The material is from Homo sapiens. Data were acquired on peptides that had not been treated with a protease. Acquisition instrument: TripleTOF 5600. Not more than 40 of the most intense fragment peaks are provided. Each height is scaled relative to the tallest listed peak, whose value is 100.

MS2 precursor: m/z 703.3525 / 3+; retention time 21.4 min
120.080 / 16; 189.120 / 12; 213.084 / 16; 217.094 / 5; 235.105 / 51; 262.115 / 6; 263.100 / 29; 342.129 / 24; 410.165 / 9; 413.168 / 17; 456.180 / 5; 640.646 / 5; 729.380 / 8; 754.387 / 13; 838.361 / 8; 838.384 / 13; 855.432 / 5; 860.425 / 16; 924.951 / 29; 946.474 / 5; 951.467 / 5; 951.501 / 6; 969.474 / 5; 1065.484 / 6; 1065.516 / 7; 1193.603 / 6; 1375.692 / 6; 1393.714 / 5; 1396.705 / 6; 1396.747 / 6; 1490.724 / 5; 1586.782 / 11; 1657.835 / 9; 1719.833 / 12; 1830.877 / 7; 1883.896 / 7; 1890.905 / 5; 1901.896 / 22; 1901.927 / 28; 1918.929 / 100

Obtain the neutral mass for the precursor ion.
2107.036 Da. Working: subtract the proton mass 1.00728 from the m/z, then multiply by 3.

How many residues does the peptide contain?
It contains 19 residues.

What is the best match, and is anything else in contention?
1. DFFNGKELNKSINPDEAVA, confident, 99%

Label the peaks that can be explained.
- 189.120: y2
- 263.100: b2
- 410.165: b3
- 838.384: b7
- 951.467: b8
- 1065.484: b9
- 1193.603: b10
- 1393.714: b12
- 754.387: b13(2+)
- 1719.833: b15
- 860.425: b15(2+)
- 924.951: b16(2+)
- 1375.692: b12-H2O
- 1490.724: b13-NH3
- 1586.782: b14-H2O
- 1830.877: b16-H2O
- 1901.896: b17-H2O
- 235.105: a2
- 213.084: int PD
- 262.115: int FN
- 342.129: int PDE
- 413.168: int PDEA
- 456.180: int NPDE
- 120.080: imm F

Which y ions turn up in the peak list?
y2.